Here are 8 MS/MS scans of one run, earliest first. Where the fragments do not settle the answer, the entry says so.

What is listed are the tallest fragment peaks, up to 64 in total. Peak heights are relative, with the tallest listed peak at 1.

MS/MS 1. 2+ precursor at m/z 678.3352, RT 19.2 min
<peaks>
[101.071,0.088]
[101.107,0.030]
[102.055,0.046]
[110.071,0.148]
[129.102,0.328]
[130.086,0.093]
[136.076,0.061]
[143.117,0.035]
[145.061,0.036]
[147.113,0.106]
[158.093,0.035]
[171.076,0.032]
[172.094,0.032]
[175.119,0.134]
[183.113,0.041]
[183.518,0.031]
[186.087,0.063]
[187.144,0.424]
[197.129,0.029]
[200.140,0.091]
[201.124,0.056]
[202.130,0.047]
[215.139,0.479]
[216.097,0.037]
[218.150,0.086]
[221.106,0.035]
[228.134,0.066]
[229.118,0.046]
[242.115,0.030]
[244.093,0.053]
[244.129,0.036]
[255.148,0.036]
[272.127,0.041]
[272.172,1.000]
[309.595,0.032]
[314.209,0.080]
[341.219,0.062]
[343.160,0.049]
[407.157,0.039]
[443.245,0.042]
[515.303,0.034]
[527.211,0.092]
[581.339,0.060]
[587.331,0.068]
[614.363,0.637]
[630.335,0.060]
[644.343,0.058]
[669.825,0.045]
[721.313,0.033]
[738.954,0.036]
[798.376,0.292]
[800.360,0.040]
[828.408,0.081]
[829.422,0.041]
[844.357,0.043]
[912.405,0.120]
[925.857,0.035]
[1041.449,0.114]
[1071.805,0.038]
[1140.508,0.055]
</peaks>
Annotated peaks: y1 175.119; y2 272.172; y7 798.376; y8 912.405; y9 1041.449; y10 1140.508; b2 215.139; b3 314.209; b4 443.245; y1-NH3 158.093; y2-NH3 255.148; b2-H2O 197.129; a2 187.144; internal-AN 186.087; internal-VE-CO 201.124; internal-EN-CO 216.097; internal-VE 229.118; internal-EN 244.093; internal-VEN 343.160; internal-PEAND 527.211; imm(E) 102.055
Suggested sequence: TLVENPEANDPR selected as M+1
Certainty: 99%
Calculated monoisotopic mass: 1353.6525 Da
Cleavages seen: 6 of 11
Source protein: tagatose-bisphosphate aldolase (gatY, B0MEG7)

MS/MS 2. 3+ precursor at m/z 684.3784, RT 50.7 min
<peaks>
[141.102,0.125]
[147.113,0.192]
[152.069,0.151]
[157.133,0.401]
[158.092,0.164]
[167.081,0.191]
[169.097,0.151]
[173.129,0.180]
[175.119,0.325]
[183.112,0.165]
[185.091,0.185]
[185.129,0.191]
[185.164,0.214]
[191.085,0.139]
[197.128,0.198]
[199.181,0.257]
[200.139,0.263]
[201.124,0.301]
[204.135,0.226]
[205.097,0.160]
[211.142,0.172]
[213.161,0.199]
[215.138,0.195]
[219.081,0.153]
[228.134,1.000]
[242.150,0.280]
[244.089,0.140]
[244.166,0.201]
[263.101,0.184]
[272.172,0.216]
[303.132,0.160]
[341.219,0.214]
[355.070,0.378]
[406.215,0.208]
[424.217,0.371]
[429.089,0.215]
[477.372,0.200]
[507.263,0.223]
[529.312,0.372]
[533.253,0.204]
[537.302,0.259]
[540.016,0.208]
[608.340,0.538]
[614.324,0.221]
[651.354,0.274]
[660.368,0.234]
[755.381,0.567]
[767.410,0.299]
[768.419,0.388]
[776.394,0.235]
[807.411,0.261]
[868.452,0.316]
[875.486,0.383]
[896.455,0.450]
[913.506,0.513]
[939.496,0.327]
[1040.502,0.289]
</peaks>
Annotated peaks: y1 147.113; y2 204.135; y4 424.217; y5 537.302; y6 608.340; y7 755.381; y8 868.452; y9 939.496; b2 228.134; b3 341.219; b8 913.506; a2 200.139; internal-ALG 242.150
Suggested sequence: LNIVTDKEVVAIM[+15.9949]ALGYGK selected as M+1
Certainty: 90%
Calculated monoisotopic mass: 2049.1180 Da
Cleavages seen: 11 of 18
Source protein: Nitroreductase family protein (ANACAC_00988, B0MBG7)

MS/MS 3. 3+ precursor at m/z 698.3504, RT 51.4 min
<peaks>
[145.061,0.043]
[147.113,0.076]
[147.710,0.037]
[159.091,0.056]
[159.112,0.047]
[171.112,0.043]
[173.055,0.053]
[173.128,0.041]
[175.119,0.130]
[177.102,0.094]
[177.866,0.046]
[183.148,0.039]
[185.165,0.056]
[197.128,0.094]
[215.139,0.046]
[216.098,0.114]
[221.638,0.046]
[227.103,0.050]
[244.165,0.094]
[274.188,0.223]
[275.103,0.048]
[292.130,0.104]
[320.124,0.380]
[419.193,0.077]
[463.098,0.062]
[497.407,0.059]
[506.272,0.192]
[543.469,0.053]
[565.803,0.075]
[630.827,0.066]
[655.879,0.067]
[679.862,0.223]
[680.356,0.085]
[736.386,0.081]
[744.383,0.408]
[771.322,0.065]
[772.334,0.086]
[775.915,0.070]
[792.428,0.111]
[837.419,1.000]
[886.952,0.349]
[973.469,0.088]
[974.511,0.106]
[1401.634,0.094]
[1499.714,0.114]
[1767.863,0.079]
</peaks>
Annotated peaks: y1 175.119; y2 274.188; y9++ 565.803; y11++ 679.862; y12++ 744.383; y13++ 837.419; y14++ 886.952; b2 173.055; b3 320.124; b4 419.193; a2 145.061; a3 292.130; internal-LT-H2O 197.128; internal-LT 215.139; internal-PE 227.103; imm(W) 159.091
Suggested sequence: DGFVWEVERPELTMEVR selected as M+1
Certainty: 99%
Calculated monoisotopic mass: 2091.0095 Da
Cleavages seen: 8 of 16
Source protein: Alpha-1,4 glucan phosphorylase (glgP, B0M9V7)

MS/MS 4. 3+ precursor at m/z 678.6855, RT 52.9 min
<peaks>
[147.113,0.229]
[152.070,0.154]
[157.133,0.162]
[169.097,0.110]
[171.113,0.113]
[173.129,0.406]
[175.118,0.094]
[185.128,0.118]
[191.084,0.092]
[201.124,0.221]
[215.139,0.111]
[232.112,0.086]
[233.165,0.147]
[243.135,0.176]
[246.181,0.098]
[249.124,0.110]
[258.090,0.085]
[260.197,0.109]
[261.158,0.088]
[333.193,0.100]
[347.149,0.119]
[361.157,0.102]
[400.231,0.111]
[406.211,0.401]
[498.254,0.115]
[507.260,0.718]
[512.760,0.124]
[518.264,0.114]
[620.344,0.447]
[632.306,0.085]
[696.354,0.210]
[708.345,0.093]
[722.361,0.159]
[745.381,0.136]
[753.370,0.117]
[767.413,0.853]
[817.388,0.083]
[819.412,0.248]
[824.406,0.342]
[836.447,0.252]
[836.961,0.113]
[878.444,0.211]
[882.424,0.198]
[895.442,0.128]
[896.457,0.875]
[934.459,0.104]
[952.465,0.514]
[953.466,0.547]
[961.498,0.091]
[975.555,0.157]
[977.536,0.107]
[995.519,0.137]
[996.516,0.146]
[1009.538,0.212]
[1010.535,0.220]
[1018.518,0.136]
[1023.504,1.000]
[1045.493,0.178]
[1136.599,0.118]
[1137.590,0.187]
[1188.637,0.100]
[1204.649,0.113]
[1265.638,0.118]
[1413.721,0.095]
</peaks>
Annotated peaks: y1 147.113; y2 246.181; y3 406.211; y4 507.260; y5 620.344; y6 767.413; y7 896.457; y8 1009.538; y10 1137.590; b7 696.354; b8 753.370; b9 824.406; b10 895.442; b11 952.465; b12 1023.504; b13 1136.599; b14 1265.638; y7-H2O 878.444; y15-NH3++ 745.381; b11-H2O 934.459; a2 191.084; internal-AI-CO 157.133; internal-IG 171.113; internal-AI 185.128; internal-IT 215.139; internal-FI-CO 233.165; internal-IE 243.135; internal-FI 261.158; internal-TC[+57.0215]V 361.157; b11 isotope 953.466; y8 isotope 1010.535
Suggested sequence: SMIGHGLGAAGAIEFITC[+57.0215]VK selected as M+2
Certainty: 98%
Calculated monoisotopic mass: 2031.0282 Da
Cleavages seen: 13 of 19
Source protein: 3-oxoacyl-[acyl-carrier-protein] synthase 2 (fabF, B0MI42)

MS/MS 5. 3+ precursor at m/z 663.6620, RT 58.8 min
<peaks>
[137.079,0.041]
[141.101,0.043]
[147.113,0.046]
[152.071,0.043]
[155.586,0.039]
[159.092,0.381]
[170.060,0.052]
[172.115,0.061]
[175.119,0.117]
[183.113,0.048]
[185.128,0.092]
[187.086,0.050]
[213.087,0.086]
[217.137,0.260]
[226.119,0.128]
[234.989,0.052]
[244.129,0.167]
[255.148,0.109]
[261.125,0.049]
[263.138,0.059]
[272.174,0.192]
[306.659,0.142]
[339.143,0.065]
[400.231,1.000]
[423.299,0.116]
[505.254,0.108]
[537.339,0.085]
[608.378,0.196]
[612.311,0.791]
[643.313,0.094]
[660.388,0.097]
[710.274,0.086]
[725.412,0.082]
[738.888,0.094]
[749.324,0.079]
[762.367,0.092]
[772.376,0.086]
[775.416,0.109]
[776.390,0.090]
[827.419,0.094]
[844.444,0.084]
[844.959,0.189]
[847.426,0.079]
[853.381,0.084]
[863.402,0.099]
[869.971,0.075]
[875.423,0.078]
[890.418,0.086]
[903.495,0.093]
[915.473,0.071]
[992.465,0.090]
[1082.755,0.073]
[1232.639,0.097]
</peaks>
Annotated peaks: y1 175.119; y3 400.231; y5 612.311; y5++ 306.659; b2 261.125; b8 875.423; imm(W) 159.092
Suggested sequence: IM[+15.9949]ELMAAVDSWIPDPQR selected as M+1
Certainty: 55%
Other possibilities: IMELM[+15.9949]AAVDSWIPDPQR selected as M+1 10%
Too few site-determining ions to place the modification firmly.

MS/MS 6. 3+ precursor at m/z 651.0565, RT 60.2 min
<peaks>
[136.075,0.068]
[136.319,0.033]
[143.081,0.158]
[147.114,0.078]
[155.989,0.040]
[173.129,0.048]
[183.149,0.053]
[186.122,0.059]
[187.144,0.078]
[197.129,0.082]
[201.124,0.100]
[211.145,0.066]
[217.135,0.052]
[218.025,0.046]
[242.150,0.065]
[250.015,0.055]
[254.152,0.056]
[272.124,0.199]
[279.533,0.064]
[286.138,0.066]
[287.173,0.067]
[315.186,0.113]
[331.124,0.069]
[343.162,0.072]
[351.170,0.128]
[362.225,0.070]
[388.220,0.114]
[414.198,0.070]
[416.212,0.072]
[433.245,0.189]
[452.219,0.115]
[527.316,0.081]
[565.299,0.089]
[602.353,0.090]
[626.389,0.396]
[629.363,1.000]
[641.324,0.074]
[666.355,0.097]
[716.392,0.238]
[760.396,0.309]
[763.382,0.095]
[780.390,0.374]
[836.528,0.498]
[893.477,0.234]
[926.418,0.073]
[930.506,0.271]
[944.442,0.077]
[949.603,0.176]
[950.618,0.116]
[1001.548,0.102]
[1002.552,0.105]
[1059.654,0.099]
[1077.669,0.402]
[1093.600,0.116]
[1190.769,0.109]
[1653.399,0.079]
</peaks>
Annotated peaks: y1 147.114; y4 433.245; y6 629.363; y6++ 315.186; y7 760.396; y9 930.506; y10 1001.548; b5 527.316; b6 626.389; b7++ 362.225; b8 836.528; b9 949.603; b11 1077.669; b12 1190.769; y2-NH3 201.124; y4-NH3 416.212; b11-H2O 1059.654; internal-PI-CO 183.149; internal-VP 197.129; internal-PI 211.145; internal-LAG 242.150; y10 isotope 1002.552
Suggested sequence: KIGIDVPILAGIMPVTNAK selected as M+1
Certainty: 99%
Calculated monoisotopic mass: 1949.1384 Da
Cleavages seen: 11 of 18
Source protein: Methylenetetrahydrofolate reductase (metF, B0MEJ6)

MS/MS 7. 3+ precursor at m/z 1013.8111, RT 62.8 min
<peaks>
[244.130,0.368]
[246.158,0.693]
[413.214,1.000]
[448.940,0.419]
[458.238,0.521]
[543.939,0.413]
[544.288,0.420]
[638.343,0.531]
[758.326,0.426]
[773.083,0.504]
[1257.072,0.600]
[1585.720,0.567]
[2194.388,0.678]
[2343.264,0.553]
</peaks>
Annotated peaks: y2 246.158; y4 458.238; b4 413.214
Suggested sequence: NLNAIDEQM[+15.9949]ADELIYAVEKAESDPDAR selected as M+3
Certainty: 55%

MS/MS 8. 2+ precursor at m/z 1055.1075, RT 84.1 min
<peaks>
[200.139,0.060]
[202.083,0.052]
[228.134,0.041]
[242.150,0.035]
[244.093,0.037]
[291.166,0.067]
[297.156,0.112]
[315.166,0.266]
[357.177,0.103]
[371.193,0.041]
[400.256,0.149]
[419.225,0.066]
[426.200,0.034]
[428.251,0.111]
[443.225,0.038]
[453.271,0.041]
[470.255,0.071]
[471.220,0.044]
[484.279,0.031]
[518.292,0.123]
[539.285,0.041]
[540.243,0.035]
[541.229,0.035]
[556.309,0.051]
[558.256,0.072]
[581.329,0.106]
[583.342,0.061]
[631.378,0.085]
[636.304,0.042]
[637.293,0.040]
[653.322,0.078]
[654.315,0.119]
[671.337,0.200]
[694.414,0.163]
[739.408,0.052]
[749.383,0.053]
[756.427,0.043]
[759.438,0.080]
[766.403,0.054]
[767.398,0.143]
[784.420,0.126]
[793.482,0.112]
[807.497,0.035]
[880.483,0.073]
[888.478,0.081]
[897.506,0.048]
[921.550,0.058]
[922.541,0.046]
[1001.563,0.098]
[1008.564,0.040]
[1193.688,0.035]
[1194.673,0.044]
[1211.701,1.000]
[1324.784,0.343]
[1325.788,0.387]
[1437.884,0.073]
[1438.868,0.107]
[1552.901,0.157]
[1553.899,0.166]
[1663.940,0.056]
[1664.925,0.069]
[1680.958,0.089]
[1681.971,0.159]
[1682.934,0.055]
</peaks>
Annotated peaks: y3 291.166; y4 419.225; y5 518.292; y6 631.378; y7 759.438; y8 888.478; y9 1001.563; y11 1211.701; y12 1324.784; y14 1552.901; y15 1680.958; b3 315.166; b4 428.251; b5 556.309; b6 671.337; b7 784.420; b8 897.506; y11-H2O 1193.688; y11-NH3 1194.673; y15-NH3 1663.940; b3-H2O 297.156; b5-NH3 539.285; b6-H2O 653.322; b6-NH3 654.315; b7-H2O 766.403; b7-NH3 767.398; b8-NH3 880.483; a4 400.256; a7 756.427; internal-NI-CO 200.139; internal-SN 202.083; internal-NI 228.134; internal-IQ 242.150; internal-QD 244.093; internal-IQD 357.177; internal-LEQ 371.193; internal-SNIQ 443.225; internal-PILE 453.271; internal-NIQD 471.220; internal-ILEQ 484.279; internal-PILEQ 581.329; internal-PILEQI 694.414; y12 isotope 1325.788; y14 isotope 1553.899; y15 isotope 1681.971
Suggested sequence: ISNIQDILPILEQIVQSGK selected as M+1
Certainty: 99%
Calculated monoisotopic mass: 2107.1889 Da
Cleavages seen: 13 of 18
Source protein: Chaperonin GroEL (groL, B0MGN8)

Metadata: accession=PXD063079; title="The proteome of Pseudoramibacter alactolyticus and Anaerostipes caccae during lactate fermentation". Species in the dataset: Anaerostipes caccae and Pseudoramibacter alactolyticus. Conditions of this sample: material: cells; time: mid-exponential phase. Peptides were generated by digestion with trypsin. MS2 spectra: HCD, acquired on Q Exactive.